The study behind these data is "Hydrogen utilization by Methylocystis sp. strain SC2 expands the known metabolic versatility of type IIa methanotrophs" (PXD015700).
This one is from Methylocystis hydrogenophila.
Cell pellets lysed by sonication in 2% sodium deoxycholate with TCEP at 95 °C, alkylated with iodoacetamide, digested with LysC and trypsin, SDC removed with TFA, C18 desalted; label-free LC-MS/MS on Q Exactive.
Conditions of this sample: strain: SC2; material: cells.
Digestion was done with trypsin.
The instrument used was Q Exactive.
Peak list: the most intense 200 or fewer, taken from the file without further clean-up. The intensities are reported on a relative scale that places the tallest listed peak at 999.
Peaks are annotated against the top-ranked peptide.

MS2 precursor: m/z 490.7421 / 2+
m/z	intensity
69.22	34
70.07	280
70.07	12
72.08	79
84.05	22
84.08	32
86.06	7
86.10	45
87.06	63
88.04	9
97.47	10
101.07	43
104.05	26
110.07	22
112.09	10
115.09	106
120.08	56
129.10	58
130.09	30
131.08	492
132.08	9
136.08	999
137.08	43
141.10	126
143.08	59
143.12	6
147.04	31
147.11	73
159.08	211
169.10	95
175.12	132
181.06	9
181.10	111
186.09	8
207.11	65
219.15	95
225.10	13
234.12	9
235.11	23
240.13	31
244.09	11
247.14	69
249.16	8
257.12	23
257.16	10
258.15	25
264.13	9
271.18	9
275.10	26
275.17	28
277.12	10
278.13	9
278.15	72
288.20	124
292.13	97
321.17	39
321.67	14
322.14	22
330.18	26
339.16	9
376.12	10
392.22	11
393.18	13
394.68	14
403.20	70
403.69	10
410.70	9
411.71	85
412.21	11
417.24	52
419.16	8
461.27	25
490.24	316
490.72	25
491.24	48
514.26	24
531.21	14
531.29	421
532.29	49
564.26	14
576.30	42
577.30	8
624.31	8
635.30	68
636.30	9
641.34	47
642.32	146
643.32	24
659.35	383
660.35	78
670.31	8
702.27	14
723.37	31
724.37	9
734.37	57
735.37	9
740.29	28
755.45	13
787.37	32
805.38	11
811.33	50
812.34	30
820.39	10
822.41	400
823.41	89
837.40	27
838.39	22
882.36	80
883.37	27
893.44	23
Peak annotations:
175.12	y1
288.20	y2
417.24	y3
531.29	y4
659.35	y5
330.18	y5^2
822.41	y6
411.71	y6^2
893.44	y7
159.08	b2
322.14	b3
271.18	y2-NH3
514.26	y4-NH3
641.34	y5-H2O
642.32	y5-NH3
321.17	y5-H2O^2
805.38	y6-NH3
403.20	y6-NH3^2
131.08	a2
207.11	internal-AY-CO
235.11	internal-AY
244.09	internal-NE
264.13	internal-YQ-CO
292.13	internal-YQ
84.05	immonium E-H2O
86.10	immonium L/I
87.06	immonium N
101.07	immonium Q
112.09	immonium R-NH3
136.08	immonium Y
132.08	a2 isotope
137.08	immonium Y isotope
321.67	y5-H2O^2 isotope
412.21	y6^2 isotope
532.29	y4 isotope
643.32	y5-NH3 isotope
660.35	y5 isotope
823.41	y6 isotope
Assignment: SAYQNELR
How sure: almost certain
PTMs: none
Calculated mass: 979.4723 Da
Error: -2.7 ppm
Matched intensity: 61%
Cleavages seen: 7 of 7
Order taken from the database: none
Apparently also in the isolation window: AANFDSVQK, 2+, precursor 490.24. Ions: b2 143.08, y1 147.11, b3 257.12, y2 275.17, y4 461.27, y5 576.30, y6 723.37